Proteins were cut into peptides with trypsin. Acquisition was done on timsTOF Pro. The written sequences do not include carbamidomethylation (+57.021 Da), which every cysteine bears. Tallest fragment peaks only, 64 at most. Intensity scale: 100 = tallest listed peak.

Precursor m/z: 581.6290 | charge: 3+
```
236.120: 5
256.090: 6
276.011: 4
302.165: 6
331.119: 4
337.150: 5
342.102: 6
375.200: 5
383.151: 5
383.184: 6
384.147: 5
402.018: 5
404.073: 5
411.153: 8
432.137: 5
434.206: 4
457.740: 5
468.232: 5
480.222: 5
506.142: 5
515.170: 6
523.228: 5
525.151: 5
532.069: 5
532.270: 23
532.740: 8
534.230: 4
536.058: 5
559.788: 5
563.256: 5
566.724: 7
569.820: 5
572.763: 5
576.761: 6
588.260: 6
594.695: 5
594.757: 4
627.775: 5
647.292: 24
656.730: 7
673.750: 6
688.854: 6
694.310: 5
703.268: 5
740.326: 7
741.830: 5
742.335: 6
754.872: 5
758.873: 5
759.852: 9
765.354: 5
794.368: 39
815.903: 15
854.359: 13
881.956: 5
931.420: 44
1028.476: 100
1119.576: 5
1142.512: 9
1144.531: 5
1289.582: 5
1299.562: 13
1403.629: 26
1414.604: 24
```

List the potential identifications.
ILINFNPHFDLEDR
ID confidence: probable

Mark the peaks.
375.200,internal INF
532.270,y4
563.256,y9-NH3++
647.292,y5
794.368,y6
931.420,y7
1028.476,y8
1142.512,y9
1289.582,y10
1403.629,y11